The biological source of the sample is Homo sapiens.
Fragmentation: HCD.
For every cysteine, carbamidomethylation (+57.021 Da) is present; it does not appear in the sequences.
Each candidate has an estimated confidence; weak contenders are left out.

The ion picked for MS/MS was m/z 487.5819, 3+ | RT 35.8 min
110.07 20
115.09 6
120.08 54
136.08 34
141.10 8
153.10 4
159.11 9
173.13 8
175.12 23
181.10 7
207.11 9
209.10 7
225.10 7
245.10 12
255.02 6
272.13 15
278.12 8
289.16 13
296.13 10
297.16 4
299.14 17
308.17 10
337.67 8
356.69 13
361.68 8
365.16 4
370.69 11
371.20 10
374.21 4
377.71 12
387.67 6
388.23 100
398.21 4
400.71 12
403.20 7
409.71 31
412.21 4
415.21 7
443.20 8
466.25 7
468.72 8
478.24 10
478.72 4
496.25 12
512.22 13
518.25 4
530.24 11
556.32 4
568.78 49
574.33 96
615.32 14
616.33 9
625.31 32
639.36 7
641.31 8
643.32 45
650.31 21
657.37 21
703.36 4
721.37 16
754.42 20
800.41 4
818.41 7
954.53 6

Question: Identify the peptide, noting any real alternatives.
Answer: FSAHSLPM[Oxidation]SVVNR
Certainty: 0.99

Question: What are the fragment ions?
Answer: 388.23 = y3 | 574.33 = y5 | 120.08 = imm. F | 643.32 = b6 | 625.31 = b6-H2O | 409.71 = y7²⁺ | 175.12 = y1 | 657.37 = y6-CH4SO | 754.42 = y7-CH4SO | 110.07 = imm. H | 721.37 = y6 | 272.13 = y2-NH3 | 615.32 = a6 | 289.16 = y2 | 512.22 = b5-H2O | 400.71 = y7-H2O²⁺ | 377.71 = y7-CH4SO²⁺ | 245.10 = internal PM[Oxidation] | 530.24 = b5 | 370.69 = b7²⁺ | 296.13 = internal SAH | 207.11 = a2 | 361.68 = b7-H2O²⁺ | 278.12 = internal SAH-H2O | 443.20 = b4 | 415.21 = a4 | 818.41 = y7 | 466.25 = parent-CH4SO³⁺ | 225.10 = internal HS | 209.10 = internal AH | 954.53 = y9-CH4SO | 800.41 = y7-H2O | 556.32 = y5-H2O | 703.36 = y6-H2O | 478.72 = b9-H2O²⁺

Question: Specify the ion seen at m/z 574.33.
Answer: The ion y5 accounts for m/z 574.33: the last 5 residues (SVVNR), charge 1+.